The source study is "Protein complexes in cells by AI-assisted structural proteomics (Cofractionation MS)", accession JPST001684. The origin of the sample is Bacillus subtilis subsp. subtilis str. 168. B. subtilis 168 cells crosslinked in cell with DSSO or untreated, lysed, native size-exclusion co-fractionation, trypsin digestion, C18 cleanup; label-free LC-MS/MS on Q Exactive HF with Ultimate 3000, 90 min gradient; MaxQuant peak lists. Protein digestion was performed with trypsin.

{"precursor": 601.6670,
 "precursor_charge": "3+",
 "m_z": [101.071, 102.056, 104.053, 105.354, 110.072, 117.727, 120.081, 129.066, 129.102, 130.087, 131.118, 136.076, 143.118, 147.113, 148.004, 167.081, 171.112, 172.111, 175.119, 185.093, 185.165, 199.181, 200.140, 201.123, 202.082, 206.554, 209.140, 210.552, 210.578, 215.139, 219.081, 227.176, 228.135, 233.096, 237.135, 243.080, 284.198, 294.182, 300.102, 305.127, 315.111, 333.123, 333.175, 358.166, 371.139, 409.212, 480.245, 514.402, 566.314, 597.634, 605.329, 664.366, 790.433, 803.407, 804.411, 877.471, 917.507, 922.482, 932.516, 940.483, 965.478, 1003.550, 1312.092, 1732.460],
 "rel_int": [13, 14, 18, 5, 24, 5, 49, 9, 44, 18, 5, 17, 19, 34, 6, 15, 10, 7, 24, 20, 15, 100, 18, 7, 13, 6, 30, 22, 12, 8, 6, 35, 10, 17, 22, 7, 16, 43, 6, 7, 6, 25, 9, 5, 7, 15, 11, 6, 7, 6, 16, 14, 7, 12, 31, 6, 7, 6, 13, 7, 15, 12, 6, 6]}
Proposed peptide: IINSMLQAAAGKPVN[Deamidated]FK - 99%
Modifications: deamidation on N15
Chemical formula: C81H135N21O23S
Calculated mass: 1801.9760 Da
Bonds covered: 9 of 16
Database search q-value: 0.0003
Protein match: Global transcriptional regulator CodY (codY, P39779)
Position in protein: 9-25
Fragment matches: imm(Q) (101.071) | imm(M) (104.053) | imm(F) (120.081) | y1-18 (129.102) | y1-17 (130.087) | y1 (147.113) | a2 (199.181) | b2 (227.176) | y2 (294.182) | internal-NSM-18 (315.111) | internal-NSM (333.123) | y3 (409.212) | y11^2 (566.314) | y5 (605.329) | y7 (790.433) | y9 (932.516) | y10 (1003.550)